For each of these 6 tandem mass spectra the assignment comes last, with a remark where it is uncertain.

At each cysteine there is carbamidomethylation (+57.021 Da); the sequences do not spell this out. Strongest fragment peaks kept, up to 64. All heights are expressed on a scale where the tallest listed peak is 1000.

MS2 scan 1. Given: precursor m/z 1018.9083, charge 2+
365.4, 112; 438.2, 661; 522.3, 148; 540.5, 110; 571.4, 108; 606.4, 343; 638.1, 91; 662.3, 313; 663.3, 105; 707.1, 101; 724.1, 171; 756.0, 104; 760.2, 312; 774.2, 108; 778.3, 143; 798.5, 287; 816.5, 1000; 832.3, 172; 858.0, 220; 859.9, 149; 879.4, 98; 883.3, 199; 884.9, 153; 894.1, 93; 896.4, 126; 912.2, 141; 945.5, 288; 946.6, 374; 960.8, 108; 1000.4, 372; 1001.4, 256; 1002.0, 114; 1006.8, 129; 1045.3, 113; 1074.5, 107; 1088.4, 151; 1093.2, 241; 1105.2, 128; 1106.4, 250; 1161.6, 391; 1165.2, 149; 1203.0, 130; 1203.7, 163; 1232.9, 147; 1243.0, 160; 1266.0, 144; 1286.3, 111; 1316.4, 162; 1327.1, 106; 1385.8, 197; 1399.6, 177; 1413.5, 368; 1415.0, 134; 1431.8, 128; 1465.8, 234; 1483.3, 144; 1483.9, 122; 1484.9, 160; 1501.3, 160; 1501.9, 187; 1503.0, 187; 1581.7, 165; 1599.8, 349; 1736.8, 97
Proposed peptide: EPDS(ph)ES(ph)ASEEPLPAPPPK, 85%
Modified residues: phosphorylation on S4 and phosphorylation on S6; Neutral mass: 2035.802 Da
Ions assigned:
365.4, 112 <?>; 438.2, 661 <y4>; 522.3, 148 <?>; 540.5, 110 <?>; 571.4, 108 <?>; 606.4, 343 <y6>; 638.1, 91 <b5>; 662.3, 313 <?>; 663.3, 105 <?>; 707.1, 101 <b6-H3PO4>; 724.1, 171 <?>; 756.0, 104 <?>; 760.2, 312 <?>; 774.2, 108 <?>; 778.3, 143 <b7-H3PO4>; 798.5, 287 <y8-H2O>; 816.5, 1000 <y8>; 832.3, 172 <?>; 858.0, 220 <?>; 859.9, 149 <?>; 879.4, 98 <?>; 883.3, 199 <?>; 884.9, 153 <?>; 894.1, 93 <?>; 896.4, 126 <?>; 912.2, 141 <?>; 945.5, 288 <y9>; 946.6, 374 <?>; 960.8, 108 <?>; 1000.4, 372 <?>; 1001.4, 256 <?>; 1002.0, 114 <?>; 1006.8, 129 <?>; 1045.3, 113 <?>; 1074.5, 107 <y10>; 1088.4, 151 <?>; 1093.2, 241 <?>; 1105.2, 128 <?>; 1106.4, 250 <?>; 1161.6, 391 <y11>; 1165.2, 149 <?>; 1203.0, 130 <?>; 1203.7, 163 <?>; 1232.9, 147 <?>; 1243.0, 160 <?>; 1266.0, 144 <?>; 1286.3, 111 <?>; 1316.4, 162 <?>; 1327.1, 106 <?>; 1385.8, 197 <?>; 1399.6, 177 <y13>; 1413.5, 368 <b12-H2O>; 1415.0, 134 <?>; 1431.8, 128 <?>; 1465.8, 234 <?>; 1483.3, 144 <?>; 1483.9, 122 <?>; 1484.9, 160 <?>; 1501.3, 160 <?>; 1501.9, 187 <?>; 1503.0, 187 <?>; 1581.7, 165 <?>; 1599.8, 349 <?>; 1736.8, 97 <?>

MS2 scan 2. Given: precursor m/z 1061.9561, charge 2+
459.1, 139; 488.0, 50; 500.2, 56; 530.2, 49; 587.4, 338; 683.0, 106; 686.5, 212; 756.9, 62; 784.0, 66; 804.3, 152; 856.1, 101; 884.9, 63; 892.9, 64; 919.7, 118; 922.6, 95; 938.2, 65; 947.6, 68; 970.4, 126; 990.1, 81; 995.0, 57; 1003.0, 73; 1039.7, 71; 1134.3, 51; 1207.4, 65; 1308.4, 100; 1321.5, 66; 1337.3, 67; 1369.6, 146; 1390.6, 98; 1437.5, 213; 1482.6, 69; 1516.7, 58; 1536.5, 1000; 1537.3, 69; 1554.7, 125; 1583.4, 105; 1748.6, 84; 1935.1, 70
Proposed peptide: (ac)-SEAEAETQS(ph)GPVEVPDIDK, 60%; (ac)-SEAEAET(ph)QSGPVEVPDIDK, 25%
These differ only in where the modification sits.
Neutral mass: 2121.898 Da
Ions assigned under the best match:
459.1, 139 <b4>; 488.0, 50 <?>; 500.2, 56 <?>; 530.2, 49 <b5>; 587.4, 338 <y5>; 683.0, 106 <?>; 686.5, 212 <y6>; 756.9, 62 <?>; 784.0, 66 <y15-H3PO4²⁺>; 804.3, 152 <?>; 856.1, 101 <?>; 884.9, 63 <?>; 892.9, 64 <?>; 919.7, 118 <?>; 922.6, 95 <?>; 938.2, 65 <?>; 947.6, 68 <?>; 970.4, 126 <?>; 990.1, 81 <?>; 995.0, 57 <?>; 1003.0, 73 <?>; 1039.7, 71 <?>; 1134.3, 51 <?>; 1207.4, 65 <?>; 1308.4, 100 <b12>; 1321.5, 66 <?>; 1337.3, 67 <?>; 1369.6, 146 <?>; 1390.6, 98 <?>; 1437.5, 213 <b13>; 1482.6, 69 <?>; 1516.7, 58 <?>; 1536.5, 1000 <b14>; 1537.3, 69 <b14 isotope>; 1554.7, 125 <?>; 1583.4, 105 <?>; 1748.6, 84 <b16>; 1935.1, 70 <?>

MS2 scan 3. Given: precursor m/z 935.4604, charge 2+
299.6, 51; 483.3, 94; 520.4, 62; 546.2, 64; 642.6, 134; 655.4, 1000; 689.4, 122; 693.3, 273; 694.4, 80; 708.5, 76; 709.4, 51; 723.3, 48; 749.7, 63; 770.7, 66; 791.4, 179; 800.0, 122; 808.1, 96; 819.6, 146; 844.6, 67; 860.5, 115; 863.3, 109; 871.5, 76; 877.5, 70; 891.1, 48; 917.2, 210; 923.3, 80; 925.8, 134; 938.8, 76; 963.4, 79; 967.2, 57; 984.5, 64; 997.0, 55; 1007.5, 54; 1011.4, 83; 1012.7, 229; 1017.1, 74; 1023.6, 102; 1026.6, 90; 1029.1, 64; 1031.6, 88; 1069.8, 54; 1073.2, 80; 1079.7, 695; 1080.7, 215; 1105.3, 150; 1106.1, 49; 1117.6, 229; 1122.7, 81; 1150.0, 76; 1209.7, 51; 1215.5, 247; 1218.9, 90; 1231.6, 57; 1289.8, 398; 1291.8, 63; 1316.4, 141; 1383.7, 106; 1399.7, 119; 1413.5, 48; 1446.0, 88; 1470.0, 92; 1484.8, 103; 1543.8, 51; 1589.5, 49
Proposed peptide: YYSS(ph)PLPVLDPALAAGR, 70%; YYS(ph)SPLPVLDPALAAGR, 20%
These differ only in where the modification sits.
Neutral mass: 1868.906 Da
Ions assigned under the best match:
299.6, 51 <?>; 483.3, 94 <b4-H3PO4>; 520.4, 62 <?>; 546.2, 64 <?>; 642.6, 134 <?>; 655.4, 1000 <y7>; 689.4, 122 <?>; 693.3, 273 <b6-H3PO4>; 694.4, 80 <b6-H3PO4 isotope>; 708.5, 76 <?>; 709.4, 51 <?>; 723.3, 48 <?>; 749.7, 63 <?>; 770.7, 66 <?>; 791.4, 179 <b6>; 800.0, 122 <?>; 808.1, 96 <?>; 819.6, 146 <?>; 844.6, 67 <?>; 860.5, 115 <?>; 863.3, 109 <?>; 871.5, 76 <?>; 877.5, 70 <?>; 891.1, 48 <?>; 917.2, 210 <?>; 923.3, 80 <?>; 925.8, 134 <?>; 938.8, 76 <?>; 963.4, 79 <?>; 967.2, 57 <?>; 984.5, 64 <?>; 997.0, 55 <?>; 1007.5, 54 <?>; 1011.4, 83 <?>; 1012.7, 229 <?>; 1017.1, 74 <?>; 1023.6, 102 <?>; 1026.6, 90 <?>; 1029.1, 64 <?>; 1031.6, 88 <?>; 1069.8, 54 <?>; 1073.2, 80 <?>; 1079.7, 695 <y11>; 1080.7, 215 <y11 isotope>; 1105.3, 150 <?>; 1106.1, 49 <?>; 1117.6, 229 <b10-H3PO4>; 1122.7, 81 <?>; 1150.0, 76 <?>; 1209.7, 51 <?>; 1215.5, 247 <b10>; 1218.9, 90 <?>; 1231.6, 57 <?>; 1289.8, 398 <y13>; 1291.8, 63 <?>; 1316.4, 141 <?>; 1383.7, 106 <b12>; 1399.7, 119 <?>; 1413.5, 48 <?>; 1446.0, 88 <?>; 1470.0, 92 <?>; 1484.8, 103 <?>; 1543.8, 51 <y15>; 1589.5, 49 <?>

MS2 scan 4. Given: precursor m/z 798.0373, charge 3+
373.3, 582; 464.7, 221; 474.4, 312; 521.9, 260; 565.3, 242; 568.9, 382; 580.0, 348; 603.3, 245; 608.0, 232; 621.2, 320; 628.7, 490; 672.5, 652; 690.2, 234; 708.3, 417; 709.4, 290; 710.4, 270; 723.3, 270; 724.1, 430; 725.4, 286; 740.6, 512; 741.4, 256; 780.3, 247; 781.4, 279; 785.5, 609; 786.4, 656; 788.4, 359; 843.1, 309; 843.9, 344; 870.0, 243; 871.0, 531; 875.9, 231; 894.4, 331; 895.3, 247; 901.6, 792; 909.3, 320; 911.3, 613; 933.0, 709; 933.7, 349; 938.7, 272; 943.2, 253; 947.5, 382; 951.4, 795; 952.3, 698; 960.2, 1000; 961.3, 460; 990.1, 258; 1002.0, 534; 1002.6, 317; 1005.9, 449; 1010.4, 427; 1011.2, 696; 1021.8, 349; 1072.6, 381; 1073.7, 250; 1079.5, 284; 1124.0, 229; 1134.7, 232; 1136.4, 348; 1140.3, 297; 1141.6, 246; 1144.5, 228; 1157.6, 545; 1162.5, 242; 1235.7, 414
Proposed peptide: TFS(ph)PDRYPIVGQGWSFTPEK, 90%; TFSPDRY(ph)PIVGQGWSFTPEK, 5%
These differ only in where the modification sits.
Modified residues: phosphorylation on S3; Neutral mass: 2391.090 Da
Ions assigned under the best match:
373.3, 582 <y3>; 464.7, 221 <?>; 474.4, 312 <y4 or b7²⁺>; 521.9, 260 <?>; 565.3, 242 <?>; 568.9, 382 <y10²⁺>; 580.0, 348 <?>; 603.3, 245 <y5-H2O>; 608.0, 232 <?>; 621.2, 320 <y5>; 628.7, 490 <b10²⁺>; 672.5, 652 <b12-H3PO4²⁺>; 690.2, 234 <?>; 708.3, 417 <y6>; 709.4, 290 <?>; 710.4, 270 <?>; 723.3, 270 <y13²⁺>; 724.1, 430 <?>; 725.4, 286 <?>; 740.6, 512 <?>; 741.4, 256 <?>; 780.3, 247 <?>; 781.4, 279 <?>; 785.5, 609 <?>; 786.4, 656 <?>; 788.4, 359 <?>; 843.1, 309 <b14²⁺>; 843.9, 344 <?>; 870.0, 243 <?>; 871.0, 531 <?>; 875.9, 231 <?>; 894.4, 331 <y7>; 895.3, 247 <?>; 901.6, 792 <?>; 909.3, 320 <?>; 911.3, 613 <b16-H3PO4²⁺>; 933.0, 709 <?>; 933.7, 349 <?>; 938.7, 272 <?>; 943.2, 253 <?>; 947.5, 382 <b7>; 951.4, 795 <y8>; 952.3, 698 <?>; 960.2, 1000 <b16²⁺>; 961.3, 460 <?>; 990.1, 258 <?>; 1002.0, 534 <?>; 1002.6, 317 <?>; 1005.9, 449 <?>; 1010.4, 427 <b17²⁺ or b18-H3PO4²⁺>; 1011.2, 696 <?>; 1021.8, 349 <?>; 1072.6, 381 <y18²⁺>; 1073.7, 250 <?>; 1079.5, 284 <y9>; 1124.0, 229 <?>; 1134.7, 232 <?>; 1136.4, 348 <y10>; 1140.3, 297 <?>; 1141.6, 246 <?>; 1144.5, 228 <?>; 1157.6, 545 <b9>; 1162.5, 242 <?>; 1235.7, 414 <y11>

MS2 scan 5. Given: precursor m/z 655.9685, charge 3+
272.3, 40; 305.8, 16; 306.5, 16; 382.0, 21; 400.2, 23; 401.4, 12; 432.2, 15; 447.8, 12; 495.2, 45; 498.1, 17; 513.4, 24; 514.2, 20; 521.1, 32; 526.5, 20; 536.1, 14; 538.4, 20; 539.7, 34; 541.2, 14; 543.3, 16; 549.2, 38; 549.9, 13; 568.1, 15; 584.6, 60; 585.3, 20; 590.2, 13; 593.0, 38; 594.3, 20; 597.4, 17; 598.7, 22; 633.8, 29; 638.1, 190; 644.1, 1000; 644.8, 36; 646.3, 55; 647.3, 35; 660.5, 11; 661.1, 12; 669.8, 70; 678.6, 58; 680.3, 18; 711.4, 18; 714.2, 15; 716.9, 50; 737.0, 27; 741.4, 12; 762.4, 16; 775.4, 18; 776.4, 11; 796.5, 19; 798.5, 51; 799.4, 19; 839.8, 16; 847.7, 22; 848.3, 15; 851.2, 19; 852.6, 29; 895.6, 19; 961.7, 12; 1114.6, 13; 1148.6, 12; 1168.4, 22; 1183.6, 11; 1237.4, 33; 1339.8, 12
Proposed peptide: S(ph)GDGTISINDGASTPLQPR, 35%; SGDGT(ph)ISINDGASTPLQPR, 30%; SGDGTIS(ph)INDGASTPLQPR, 25%
These differ only in where the modification sits.
Neutral mass: 1964.884 Da
Ions assigned under the best match:
272.3, 40 <y2>; 305.8, 16 <?>; 306.5, 16 <?>; 382.0, 21 <?>; 400.2, 23 <?>; 401.4, 12 <?>; 432.2, 15 <?>; 447.8, 12 <?>; 495.2, 45 <?>; 498.1, 17 <?>; 513.4, 24 <?>; 514.2, 20 <?>; 521.1, 32 <?>; 526.5, 20 <?>; 536.1, 14 <?>; 538.4, 20 <?>; 539.7, 34 <?>; 541.2, 14 <?>; 543.3, 16 <?>; 549.2, 38 <b11²⁺>; 549.9, 13 <?>; 568.1, 15 <?>; 584.6, 60 <?>; 585.3, 20 <?>; 590.2, 13 <?>; 593.0, 38 <?>; 594.3, 20 <?>; 597.4, 17 <?>; 598.7, 22 <?>; 633.8, 29 <?>; 638.1, 190 <?>; 644.1, 1000 <?>; 644.8, 36 <?>; 646.3, 55 <?>; 647.3, 35 <?>; 660.5, 11 <?>; 661.1, 12 <?>; 669.8, 70 <?>; 678.6, 58 <?>; 680.3, 18 <?>; 711.4, 18 <?>; 714.2, 15 <?>; 716.9, 50 <?>; 737.0, 27 <?>; 741.4, 12 <?>; 762.4, 16 <?>; 775.4, 18 <?>; 776.4, 11 <?>; 796.5, 19 <?>; 798.5, 51 <y7>; 799.4, 19 <y7 isotope>; 839.8, 16 <?>; 847.7, 22 <?>; 848.3, 15 <?>; 851.2, 19 <?>; 852.6, 29 <?>; 895.6, 19 <?>; 961.7, 12 <?>; 1114.6, 13 <?>; 1148.6, 12 <?>; 1168.4, 22 <b12>; 1183.6, 11 <?>; 1237.4, 33 <?>; 1339.8, 12 <?>

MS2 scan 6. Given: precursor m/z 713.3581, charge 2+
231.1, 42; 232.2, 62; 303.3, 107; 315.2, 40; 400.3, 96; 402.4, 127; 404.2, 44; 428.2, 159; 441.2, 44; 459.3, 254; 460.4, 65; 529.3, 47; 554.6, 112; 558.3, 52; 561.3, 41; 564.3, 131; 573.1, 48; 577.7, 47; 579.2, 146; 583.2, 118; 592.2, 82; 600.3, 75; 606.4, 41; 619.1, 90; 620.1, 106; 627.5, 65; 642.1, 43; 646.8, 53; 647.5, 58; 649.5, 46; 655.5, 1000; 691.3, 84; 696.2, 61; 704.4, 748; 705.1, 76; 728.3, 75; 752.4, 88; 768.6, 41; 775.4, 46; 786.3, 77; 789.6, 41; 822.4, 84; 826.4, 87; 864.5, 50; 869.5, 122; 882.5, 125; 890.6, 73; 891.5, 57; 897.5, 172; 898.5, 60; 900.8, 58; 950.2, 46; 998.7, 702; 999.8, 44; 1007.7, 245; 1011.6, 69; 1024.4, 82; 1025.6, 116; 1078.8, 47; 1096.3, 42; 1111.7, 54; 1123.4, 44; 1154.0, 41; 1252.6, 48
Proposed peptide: LSNITATS(ph)VGVAGR, 60%; LSNITAT(ph)SVGVAGR, 40%
These differ only in where the modification sits.
Neutral mass: 1424.702 Da
Ions assigned under the best match:
231.1, 42 <?>; 232.2, 62 <y2>; 303.3, 107 <y3>; 315.2, 40 <b3>; 400.3, 96 <a4 or y9-H3PO4²⁺>; 402.4, 127 <y4>; 404.2, 44 <?>; 428.2, 159 <b4>; 441.2, 44 <y5-H2O>; 459.3, 254 <y5>; 460.4, 65 <y5 isotope>; 529.3, 47 <b5>; 554.6, 112 <?>; 558.3, 52 <y6>; 561.3, 41 <?>; 564.3, 131 <y12-H3PO4²⁺>; 573.1, 48 <?>; 577.7, 47 <?>; 579.2, 146 <?>; 583.2, 118 <b6-NH3>; 592.2, 82 <?>; 600.3, 75 <b6>; 606.4, 41 <?>; 619.1, 90 <?>; 620.1, 106 <?>; 627.5, 65 <y7-H3PO4>; 642.1, 43 <?>; 646.8, 53 <?>; 647.5, 58 <?>; 649.5, 46 <?>; 655.5, 1000 <?>; 691.3, 84 <?>; 696.2, 61 <?>; 704.4, 748 <precursor-H2O²⁺>; 705.1, 76 <?>; 728.3, 75 <y8-H3PO4>; 752.4, 88 <?>; 768.6, 41 <?>; 775.4, 46 <?>; 786.3, 77 <?>; 789.6, 41 <?>; 822.4, 84 <?>; 826.4, 87 <y8>; 864.5, 50 <?>; 869.5, 122 <b9-H3PO4>; 882.5, 125 <?>; 890.6, 73 <?>; 891.5, 57 <?>; 897.5, 172 <y9>; 898.5, 60 <y9 isotope>; 900.8, 58 <?>; 950.2, 46 <?>; 998.7, 702 <y10>; 999.8, 44 <y10 isotope>; 1007.7, 245 <?>; 1011.6, 69 <?>; 1024.4, 82 <b10>; 1025.6, 116 <b11-H3PO4>; 1078.8, 47 <?>; 1096.3, 42 <?>; 1111.7, 54 <y11>; 1123.4, 44 <b11>; 1154.0, 41 <?>; 1252.6, 48 <?>

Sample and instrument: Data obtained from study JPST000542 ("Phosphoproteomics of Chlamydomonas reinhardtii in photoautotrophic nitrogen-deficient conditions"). The digest was prepared with trypsin. The mass spectrometer was LTQ Orbitrap. Fragments were measured at unit resolution, so match them within 0.5 m/z.